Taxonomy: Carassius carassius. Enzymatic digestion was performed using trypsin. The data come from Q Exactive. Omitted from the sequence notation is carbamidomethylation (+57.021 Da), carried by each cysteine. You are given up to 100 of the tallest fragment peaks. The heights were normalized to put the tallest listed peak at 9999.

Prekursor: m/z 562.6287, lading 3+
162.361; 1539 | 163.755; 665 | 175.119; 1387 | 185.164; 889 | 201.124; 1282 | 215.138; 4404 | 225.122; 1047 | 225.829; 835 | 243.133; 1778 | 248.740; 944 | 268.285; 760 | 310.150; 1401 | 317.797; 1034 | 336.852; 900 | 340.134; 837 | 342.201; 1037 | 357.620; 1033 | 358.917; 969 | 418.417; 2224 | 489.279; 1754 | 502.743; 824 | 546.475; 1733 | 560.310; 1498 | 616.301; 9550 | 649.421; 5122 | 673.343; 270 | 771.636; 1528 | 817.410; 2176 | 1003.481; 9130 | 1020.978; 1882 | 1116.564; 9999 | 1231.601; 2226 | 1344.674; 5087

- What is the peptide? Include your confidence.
  1. ELVIDLGEEQAGKER (0.99)

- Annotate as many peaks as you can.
  175.119 is y1 | 215.138 is a2 | 225.122 is b2-H2O | 243.133 is b2 | 342.201 is b3 | 489.279 is y4 | 560.310 is y5 | 616.301 is y11^2+ | 817.410 is y7 | 1003.481 is y9 | 1116.564 is y10 | 1231.601 is y11 | 1344.674 is y12

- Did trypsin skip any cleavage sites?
  It contains 1, located after K13.

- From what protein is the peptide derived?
  Protein kinase C-binding protein 1-like isoform X1 (LOC113055269, A0A6P6KY82, Carassius auratus), residues 751 to 765; the same sequence is also encoded elsewhere (other genes: 1).

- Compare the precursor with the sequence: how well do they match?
  Since the calculated m/z is 562.6283, the error works out to +0.6 ppm.